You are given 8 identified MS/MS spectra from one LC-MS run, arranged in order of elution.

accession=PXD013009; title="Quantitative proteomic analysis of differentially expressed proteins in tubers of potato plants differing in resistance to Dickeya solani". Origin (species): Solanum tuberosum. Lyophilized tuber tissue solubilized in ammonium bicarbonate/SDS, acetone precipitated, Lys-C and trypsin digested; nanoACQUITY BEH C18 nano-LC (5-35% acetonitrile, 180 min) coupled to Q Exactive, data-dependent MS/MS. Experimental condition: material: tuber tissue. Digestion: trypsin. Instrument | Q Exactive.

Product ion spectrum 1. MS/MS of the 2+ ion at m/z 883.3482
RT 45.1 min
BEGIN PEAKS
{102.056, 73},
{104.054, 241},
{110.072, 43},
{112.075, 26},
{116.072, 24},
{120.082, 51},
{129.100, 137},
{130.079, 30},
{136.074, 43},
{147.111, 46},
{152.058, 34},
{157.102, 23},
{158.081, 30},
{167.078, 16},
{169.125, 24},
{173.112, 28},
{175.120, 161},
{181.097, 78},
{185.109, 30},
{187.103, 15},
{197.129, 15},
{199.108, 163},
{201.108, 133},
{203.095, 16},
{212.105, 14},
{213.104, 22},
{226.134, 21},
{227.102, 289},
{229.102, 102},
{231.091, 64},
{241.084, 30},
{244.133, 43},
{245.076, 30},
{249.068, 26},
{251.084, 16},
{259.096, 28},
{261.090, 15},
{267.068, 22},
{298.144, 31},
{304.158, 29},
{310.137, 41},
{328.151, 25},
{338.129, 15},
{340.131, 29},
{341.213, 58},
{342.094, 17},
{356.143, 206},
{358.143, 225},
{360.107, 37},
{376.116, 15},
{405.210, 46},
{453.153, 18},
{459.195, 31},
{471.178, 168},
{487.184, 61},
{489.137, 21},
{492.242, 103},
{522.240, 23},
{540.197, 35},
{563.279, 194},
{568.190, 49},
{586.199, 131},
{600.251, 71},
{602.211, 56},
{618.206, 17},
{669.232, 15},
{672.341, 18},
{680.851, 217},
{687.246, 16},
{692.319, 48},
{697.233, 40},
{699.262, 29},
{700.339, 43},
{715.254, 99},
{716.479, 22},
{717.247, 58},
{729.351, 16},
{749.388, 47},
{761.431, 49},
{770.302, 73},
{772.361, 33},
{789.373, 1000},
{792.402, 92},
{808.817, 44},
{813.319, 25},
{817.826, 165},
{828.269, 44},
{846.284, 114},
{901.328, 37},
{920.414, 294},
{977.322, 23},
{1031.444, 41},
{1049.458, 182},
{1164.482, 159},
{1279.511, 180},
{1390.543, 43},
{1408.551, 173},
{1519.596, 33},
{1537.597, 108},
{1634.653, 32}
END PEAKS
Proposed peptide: MPEEDDEMPEASTER - confident
Modifications: none
Measured neutral mass: 1764.682 Da
Matched peaks: imm. E = 102.056 | imm. M = 104.054 | y(1) = 175.120 | internal PE-CO = 199.108 | a(2) = 201.108 | internal PE = 227.102 | b(2) = 229.102 | internal ED = 245.076 | internal EM = 261.090 | y(2) = 304.158 | b(3)-H2O = 340.131 | internal PEE = 356.143 | b(3) = 358.143 | internal DEM = 376.116 | y(3) = 405.210 | a(4) = 459.195 | b(4) = 487.184 | y(4) = 492.242 | y(5) = 563.279 | internal PEEDD = 586.199 | b(5) = 602.211 | y(6) = 692.319 | b(6) = 717.247 | y(7) = 789.373 | y(14)-H2O 2+ = 808.817 | y(14) 2+ = 817.826 | b(7)-H2O = 828.269 | b(7) = 846.284 | y(8) = 920.414 | b(8) = 977.322 | y(9)-H2O = 1031.444 | y(9) = 1049.458 | y(10) = 1164.482 | y(11) = 1279.511 | y(12)-H2O = 1390.543 | y(12) = 1408.551 | y(13)-H2O = 1519.596 | y(13) = 1537.597 | y(14) = 1634.653

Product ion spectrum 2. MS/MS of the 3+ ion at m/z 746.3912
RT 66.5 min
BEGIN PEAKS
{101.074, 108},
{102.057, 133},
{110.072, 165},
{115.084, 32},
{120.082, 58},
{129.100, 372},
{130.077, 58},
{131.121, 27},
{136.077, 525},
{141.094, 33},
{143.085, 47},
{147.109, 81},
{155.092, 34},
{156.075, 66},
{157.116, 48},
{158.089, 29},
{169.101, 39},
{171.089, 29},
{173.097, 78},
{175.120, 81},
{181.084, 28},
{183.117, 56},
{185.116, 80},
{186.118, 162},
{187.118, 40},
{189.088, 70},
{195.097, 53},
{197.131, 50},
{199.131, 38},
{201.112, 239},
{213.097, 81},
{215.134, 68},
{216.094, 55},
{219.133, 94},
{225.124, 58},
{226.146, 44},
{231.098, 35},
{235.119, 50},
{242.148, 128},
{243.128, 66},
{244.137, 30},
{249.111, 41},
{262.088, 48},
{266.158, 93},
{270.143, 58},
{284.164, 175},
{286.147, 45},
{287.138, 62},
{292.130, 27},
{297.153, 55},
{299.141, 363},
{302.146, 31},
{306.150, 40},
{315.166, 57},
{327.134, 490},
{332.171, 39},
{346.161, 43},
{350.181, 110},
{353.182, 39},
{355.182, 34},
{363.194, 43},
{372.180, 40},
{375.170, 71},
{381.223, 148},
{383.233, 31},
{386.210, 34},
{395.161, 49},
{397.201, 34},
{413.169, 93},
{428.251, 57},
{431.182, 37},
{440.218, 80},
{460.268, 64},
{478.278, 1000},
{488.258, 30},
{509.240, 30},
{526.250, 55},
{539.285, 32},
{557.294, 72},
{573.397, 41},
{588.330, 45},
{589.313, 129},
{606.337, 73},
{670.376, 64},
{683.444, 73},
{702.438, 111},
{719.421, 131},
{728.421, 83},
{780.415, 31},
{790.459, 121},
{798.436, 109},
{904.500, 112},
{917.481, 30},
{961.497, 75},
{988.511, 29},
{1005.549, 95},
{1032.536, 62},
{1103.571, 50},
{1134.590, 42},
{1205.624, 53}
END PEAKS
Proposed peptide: GKELELQYAAETNALQPPHK - confident
Modifications: none
Measured neutral mass: 2236.152 Da
Matched peaks: imm. H = 110.072 | imm. Y = 136.077 | b(3) 2+ = 158.089 | b(5)-H2O 2+ = 270.143 | internal TNA = 287.138 | b(3)-H2O = 297.153 | b(3) = 315.166 | internal PPH = 332.171 | internal ELE = 372.180 | y(3) = 381.223 | b(4) = 428.251 | y(4)-H2O = 460.268 | y(4) = 478.278 | b(5)-H2O = 539.285 | b(5) = 557.294 | y(5)-NH3 = 589.313 | y(5) = 606.337 | b(6) = 670.376 | y(6) = 719.421 | y(7) = 790.459 | b(7) = 798.436 | y(8) = 904.500 | b(8) = 961.497 | y(9) = 1005.549 | b(9) = 1032.536 | b(10) = 1103.571 | y(10) = 1134.590 | y(11) = 1205.624

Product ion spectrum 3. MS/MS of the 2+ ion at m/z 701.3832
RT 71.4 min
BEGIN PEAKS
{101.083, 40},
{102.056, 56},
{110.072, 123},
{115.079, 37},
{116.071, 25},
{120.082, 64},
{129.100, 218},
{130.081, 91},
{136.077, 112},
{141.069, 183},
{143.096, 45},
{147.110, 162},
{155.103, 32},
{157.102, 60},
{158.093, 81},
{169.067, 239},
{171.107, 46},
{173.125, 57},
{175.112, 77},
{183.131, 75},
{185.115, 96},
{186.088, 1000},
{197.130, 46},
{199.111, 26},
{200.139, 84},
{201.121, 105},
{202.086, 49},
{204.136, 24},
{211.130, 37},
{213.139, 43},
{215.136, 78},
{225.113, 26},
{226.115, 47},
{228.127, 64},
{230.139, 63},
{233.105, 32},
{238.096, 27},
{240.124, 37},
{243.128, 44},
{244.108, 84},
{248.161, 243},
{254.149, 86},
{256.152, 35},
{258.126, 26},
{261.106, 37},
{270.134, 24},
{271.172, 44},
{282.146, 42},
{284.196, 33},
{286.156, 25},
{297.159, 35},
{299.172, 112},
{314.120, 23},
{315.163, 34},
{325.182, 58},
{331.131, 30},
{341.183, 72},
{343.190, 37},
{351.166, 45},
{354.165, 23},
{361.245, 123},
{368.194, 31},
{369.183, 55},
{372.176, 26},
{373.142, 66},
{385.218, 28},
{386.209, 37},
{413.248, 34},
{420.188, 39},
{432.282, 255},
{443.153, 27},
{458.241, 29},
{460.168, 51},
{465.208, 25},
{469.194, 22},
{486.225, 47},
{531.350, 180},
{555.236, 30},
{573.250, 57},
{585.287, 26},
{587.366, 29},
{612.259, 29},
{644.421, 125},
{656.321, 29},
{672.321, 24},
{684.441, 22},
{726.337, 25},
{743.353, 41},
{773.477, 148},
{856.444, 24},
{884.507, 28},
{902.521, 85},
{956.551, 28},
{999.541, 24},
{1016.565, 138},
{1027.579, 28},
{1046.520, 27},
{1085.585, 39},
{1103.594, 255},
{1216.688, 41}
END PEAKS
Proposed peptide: ANLSNEEIVALTK - confident
Modifications: none
Measured neutral mass: 1400.752 Da
Matched peaks: imm. E = 102.056 | y(1) = 147.110 | a(2) = 158.093 | b(2) = 186.088 | y(2) = 248.161 | b(3)-NH3 = 282.146 | internal IVA = 284.196 | b(3) = 299.172 | internal EEI-H2O = 354.165 | y(3) = 361.245 | b(4)-H2O = 368.194 | internal EEI = 372.176 | y(4) = 432.282 | internal SNEE = 460.168 | y(5) = 531.350 | b(6)-NH3 = 612.259 | y(7) = 773.477 | y(8)-H2O = 884.507 | y(8) = 902.521 | y(9)-NH3 = 999.541 | y(9) = 1016.565 | y(10)-H2O = 1085.585 | y(10) = 1103.594 | y(11) = 1216.688

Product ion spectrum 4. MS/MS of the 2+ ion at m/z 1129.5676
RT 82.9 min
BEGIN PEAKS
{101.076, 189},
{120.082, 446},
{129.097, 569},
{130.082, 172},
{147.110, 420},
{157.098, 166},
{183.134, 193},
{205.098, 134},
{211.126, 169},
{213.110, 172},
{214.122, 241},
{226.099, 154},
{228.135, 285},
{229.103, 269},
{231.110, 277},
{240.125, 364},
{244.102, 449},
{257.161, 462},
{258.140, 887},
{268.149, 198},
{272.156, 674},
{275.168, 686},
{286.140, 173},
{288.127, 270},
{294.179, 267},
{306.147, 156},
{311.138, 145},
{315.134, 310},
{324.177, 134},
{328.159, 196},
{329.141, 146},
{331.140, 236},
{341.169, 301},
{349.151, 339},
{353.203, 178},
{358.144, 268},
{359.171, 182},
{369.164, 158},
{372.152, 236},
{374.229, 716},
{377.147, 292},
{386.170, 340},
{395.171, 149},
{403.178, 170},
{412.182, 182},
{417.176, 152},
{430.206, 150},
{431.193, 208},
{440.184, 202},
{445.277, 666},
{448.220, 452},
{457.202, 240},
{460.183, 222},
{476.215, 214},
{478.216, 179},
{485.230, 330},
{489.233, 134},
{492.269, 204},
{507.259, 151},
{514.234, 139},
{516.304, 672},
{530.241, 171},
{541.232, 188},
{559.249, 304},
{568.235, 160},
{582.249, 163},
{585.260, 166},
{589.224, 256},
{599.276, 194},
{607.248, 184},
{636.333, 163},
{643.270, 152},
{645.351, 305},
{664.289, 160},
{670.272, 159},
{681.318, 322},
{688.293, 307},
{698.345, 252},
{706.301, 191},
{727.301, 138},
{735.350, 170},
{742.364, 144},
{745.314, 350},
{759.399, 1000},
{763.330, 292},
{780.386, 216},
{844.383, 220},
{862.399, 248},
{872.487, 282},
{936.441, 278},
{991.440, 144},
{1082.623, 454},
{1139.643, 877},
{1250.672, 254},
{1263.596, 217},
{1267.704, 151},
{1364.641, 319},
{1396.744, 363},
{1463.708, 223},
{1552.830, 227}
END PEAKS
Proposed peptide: VGDGFTEGVEQGPLINEAAVQK - confident
Modifications: none
Measured neutral mass: 2257.121 Da
Matched peaks: imm. F = 120.082 | b(2) = 157.098 | y(2)-H2O = 257.161 | y(2)-NH3 = 258.140 | y(2) = 275.168 | internal EGV = 286.140 | internal GFT = 306.147 | b(4)-H2O = 311.138 | b(4) = 329.141 | internal GDGF = 377.147 | internal NEAA = 386.170 | internal EQGP = 412.182 | y(4) = 445.277 | a(5) = 448.220 | b(5) = 476.215 | b(6)-H2O = 559.249 | y(6) = 645.351 | b(7)-H2O = 688.293 | b(7) = 706.301 | y(7)-NH3 = 742.364 | b(8)-H2O = 745.314 | y(7) = 759.399 | b(8) = 763.330 | b(9)-H2O = 844.383 | b(9) = 862.399 | y(8) = 872.487 | b(10) = 991.440 | y(10) = 1082.623 | y(11) = 1139.643 | y(12)-NH3 = 1250.672 | y(12) = 1267.704 | y(13) = 1396.744 | y(15) = 1552.830
Probably mixed in: VNNEQLVVTGGNVGNENDIFK (2+), giving b(3) = 328.159 | b(4) = 457.202 | b(5) = 585.260 | y(5) = 636.333 | b(6) = 698.345 | y(8) = 936.441 | y(12) = 1263.596 | y(13) = 1364.641 | y(14) = 1463.708

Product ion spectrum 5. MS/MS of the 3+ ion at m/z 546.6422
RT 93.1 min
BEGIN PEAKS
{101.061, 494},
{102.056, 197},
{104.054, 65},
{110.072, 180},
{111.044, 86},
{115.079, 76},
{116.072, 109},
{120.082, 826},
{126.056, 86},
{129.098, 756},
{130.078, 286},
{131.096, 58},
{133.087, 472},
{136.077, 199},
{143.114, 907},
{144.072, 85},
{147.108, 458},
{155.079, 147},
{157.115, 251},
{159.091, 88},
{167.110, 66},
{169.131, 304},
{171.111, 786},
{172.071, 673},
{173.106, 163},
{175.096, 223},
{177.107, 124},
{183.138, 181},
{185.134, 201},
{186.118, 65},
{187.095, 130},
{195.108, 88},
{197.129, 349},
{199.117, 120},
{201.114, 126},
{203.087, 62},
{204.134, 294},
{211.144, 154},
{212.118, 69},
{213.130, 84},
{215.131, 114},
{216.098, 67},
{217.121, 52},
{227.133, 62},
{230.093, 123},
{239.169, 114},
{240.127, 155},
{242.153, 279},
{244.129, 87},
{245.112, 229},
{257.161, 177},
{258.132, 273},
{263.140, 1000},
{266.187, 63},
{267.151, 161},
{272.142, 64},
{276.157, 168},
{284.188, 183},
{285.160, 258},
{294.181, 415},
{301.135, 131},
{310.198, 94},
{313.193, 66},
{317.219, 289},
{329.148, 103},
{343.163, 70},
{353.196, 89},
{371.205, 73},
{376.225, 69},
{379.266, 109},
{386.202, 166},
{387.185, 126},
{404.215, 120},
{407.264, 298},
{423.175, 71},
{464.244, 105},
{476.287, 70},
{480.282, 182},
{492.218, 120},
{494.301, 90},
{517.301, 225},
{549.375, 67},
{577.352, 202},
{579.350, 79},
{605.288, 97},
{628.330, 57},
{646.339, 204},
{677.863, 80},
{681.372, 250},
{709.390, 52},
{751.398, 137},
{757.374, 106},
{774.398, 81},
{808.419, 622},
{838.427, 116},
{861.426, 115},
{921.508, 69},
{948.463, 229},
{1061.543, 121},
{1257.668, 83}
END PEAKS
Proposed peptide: GLLPPVISSQELQEK - fairly confident
Modifications: none
Measured neutral mass: 1636.905 Da
Matched peaks: imm. E = 102.056 | b(2) = 171.111 | b(3)-H2O = 266.187 | y(2) = 276.157 | y(3)-H2O = 386.202 | y(3)-NH3 = 387.185 | y(3) = 404.215 | y(4) = 517.301 | y(5)-H2O = 628.330 | y(5) = 646.339 | y(12) 2+ = 677.863 | y(6)-NH3 = 757.374 | y(6) = 774.398 | y(7) = 861.426 | y(8) = 948.463 | y(9) = 1061.543 | y(11) = 1257.668

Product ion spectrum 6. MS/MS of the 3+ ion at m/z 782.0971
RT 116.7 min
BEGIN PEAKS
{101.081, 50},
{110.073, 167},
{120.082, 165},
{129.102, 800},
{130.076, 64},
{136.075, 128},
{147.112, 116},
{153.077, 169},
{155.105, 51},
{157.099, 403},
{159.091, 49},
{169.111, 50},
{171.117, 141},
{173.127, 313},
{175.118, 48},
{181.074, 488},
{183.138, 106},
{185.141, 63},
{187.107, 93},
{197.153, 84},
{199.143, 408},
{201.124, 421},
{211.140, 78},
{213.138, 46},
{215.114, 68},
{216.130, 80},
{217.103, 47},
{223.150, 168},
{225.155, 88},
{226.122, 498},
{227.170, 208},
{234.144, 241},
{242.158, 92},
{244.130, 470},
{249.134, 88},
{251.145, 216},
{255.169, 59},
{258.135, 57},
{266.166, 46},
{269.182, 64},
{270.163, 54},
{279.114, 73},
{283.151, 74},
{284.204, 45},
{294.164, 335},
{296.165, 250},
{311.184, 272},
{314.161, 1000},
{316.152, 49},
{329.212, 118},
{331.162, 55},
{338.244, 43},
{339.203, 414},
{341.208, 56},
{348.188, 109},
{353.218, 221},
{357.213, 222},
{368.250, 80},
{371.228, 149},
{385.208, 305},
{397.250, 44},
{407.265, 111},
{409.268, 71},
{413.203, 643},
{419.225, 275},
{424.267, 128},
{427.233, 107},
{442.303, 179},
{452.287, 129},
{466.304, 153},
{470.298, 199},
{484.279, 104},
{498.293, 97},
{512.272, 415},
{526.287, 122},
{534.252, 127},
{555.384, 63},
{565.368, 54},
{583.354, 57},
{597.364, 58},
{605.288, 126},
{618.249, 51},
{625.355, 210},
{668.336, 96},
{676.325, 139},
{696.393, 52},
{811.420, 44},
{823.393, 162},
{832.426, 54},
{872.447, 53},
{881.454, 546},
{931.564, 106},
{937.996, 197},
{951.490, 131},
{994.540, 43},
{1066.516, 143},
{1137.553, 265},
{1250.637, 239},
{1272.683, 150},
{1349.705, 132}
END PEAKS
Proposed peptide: GVSLLLPTDVVIADKFAADANSK - confident
Modifications: none
Measured neutral mass: 2343.269 Da
Matched peaks: imm. F = 120.082 | a(2) = 129.102 | y(1) = 147.112 | b(2) = 157.099 | b(3)-H2O = 226.122 | y(2) = 234.144 | b(3) = 244.130 | internal TDV = 316.152 | y(3)-NH3 = 331.162 | b(4)-H2O = 339.203 | y(3) = 348.188 | b(4) = 357.213 | internal PTDV = 413.203 | y(4) = 419.225 | a(5) = 442.303 | b(5)-H2O = 452.287 | b(5) = 470.298 | internal PTDVV = 512.272 | y(5) = 534.252 | b(6)-H2O = 565.368 | y(6) = 605.288 | internal PTDVVI = 625.355 | y(7) = 676.325 | y(8) = 823.393 | y(17)-H2O 2+ = 872.447 | y(17) 2+ = 881.454 | y(18) 2+ = 937.996 | y(9) = 951.490 | y(19) 2+ = 994.540 | y(10) = 1066.516 | y(11) = 1137.553 | y(12) = 1250.637 | y(13) = 1349.705

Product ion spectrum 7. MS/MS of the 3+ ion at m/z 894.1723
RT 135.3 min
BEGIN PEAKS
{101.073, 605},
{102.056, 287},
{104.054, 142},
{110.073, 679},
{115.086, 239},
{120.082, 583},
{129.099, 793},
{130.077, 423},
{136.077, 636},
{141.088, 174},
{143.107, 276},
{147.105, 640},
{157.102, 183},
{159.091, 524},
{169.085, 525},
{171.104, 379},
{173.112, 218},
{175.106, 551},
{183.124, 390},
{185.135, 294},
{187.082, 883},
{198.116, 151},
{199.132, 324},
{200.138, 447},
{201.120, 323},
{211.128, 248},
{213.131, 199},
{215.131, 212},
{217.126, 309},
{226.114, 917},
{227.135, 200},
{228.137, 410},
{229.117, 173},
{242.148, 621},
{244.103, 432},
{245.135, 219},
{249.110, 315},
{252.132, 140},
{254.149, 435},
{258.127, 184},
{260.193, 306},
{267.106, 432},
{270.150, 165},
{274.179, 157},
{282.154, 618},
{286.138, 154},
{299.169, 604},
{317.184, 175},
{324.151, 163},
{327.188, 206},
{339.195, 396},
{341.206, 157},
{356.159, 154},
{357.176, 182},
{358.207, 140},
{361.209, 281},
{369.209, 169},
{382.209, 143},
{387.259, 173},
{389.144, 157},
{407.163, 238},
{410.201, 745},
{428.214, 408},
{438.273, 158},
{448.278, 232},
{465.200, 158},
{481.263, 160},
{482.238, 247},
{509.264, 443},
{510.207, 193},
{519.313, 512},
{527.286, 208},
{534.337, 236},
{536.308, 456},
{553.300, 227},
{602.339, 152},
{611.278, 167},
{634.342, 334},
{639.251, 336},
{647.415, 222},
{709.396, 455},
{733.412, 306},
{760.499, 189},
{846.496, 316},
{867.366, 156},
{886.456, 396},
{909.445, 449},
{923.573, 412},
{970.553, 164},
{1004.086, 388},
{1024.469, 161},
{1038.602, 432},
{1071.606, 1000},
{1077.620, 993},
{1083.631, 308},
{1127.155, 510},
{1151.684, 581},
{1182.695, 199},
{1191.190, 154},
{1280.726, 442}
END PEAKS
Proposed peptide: EGLQVFANLRPATVLPQLVDASTLK - fairly confident
Modifications: none
Measured neutral mass: 2679.495 Da
Matched peaks: imm. Q = 101.073 | a(1) = 102.056 | imm. F = 120.082 | internal VDA = 286.138 | y(7)-H2O 2+ = 358.207 | b(4)-H2O = 410.201 | b(4) = 428.214 | internal VLPQ = 438.273 | y(4) = 448.278 | y(5) = 519.313 | b(5) = 527.286 | y(10) 2+ = 536.308 | internal PQLVD = 553.300 | y(6) = 634.342 | y(7) = 733.412 | y(8) = 846.496 | y(19) 2+ = 1004.086 | y(10) = 1071.606 | y(20) 2+ = 1077.620 | y(21) 2+ = 1127.155 | y(22) 2+ = 1191.190

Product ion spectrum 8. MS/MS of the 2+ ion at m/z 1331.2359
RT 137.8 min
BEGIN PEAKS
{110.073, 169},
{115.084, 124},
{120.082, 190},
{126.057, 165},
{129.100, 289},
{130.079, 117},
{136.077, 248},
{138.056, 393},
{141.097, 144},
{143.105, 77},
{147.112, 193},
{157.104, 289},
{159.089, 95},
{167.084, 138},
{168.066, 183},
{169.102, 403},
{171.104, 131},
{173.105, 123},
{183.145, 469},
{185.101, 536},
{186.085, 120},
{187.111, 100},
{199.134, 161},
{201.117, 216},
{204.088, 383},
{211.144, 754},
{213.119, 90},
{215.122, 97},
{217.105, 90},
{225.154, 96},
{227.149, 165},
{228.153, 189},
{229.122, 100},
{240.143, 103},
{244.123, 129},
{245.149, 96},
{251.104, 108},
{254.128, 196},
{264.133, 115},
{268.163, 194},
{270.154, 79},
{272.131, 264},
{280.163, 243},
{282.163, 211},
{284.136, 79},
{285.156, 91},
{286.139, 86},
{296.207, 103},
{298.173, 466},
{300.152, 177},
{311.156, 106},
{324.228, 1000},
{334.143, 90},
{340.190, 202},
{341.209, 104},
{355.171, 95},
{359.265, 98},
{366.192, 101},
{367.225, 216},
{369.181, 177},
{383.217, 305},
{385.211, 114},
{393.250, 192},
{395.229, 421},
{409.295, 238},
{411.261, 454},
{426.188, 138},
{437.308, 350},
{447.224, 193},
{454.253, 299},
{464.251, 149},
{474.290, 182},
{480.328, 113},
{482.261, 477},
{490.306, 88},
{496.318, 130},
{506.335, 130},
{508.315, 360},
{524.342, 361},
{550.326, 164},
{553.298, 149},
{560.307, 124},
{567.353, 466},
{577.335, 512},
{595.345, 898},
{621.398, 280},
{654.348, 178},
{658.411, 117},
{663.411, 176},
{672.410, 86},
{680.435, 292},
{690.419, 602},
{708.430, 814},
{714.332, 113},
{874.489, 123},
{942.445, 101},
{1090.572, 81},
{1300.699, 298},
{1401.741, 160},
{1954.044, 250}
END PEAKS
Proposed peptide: SPSPLLLPAVDAVTPLSESEAIDLVK - fairly confident
Modifications: none
Measured neutral mass: 2660.457 Da
Matched peaks: y(1) = 147.112 | b(2)-H2O = 167.084 | internal AVD = 286.139 | internal PLL = 324.228 | y(3) = 359.265 | b(4) = 369.181 | internal VDAV = 385.211 | internal PSPL = 395.229 | internal SPLL = 411.261 | b(5)-H2O = 464.251 | y(4) = 474.290 | b(5) = 482.261 | internal PSPLL = 508.315 | internal PAVDAV = 553.298 | a(6) = 567.353 | b(6)-H2O = 577.335 | b(6) = 595.345 | internal PSPLLL = 621.398 | y(6) = 658.411 | a(7) = 680.435 | b(7)-H2O = 690.419 | b(7) = 708.430 | y(8) = 874.489 | y(10) = 1090.572 | y(12) = 1300.699 | y(13) = 1401.741 | y(19) = 1954.044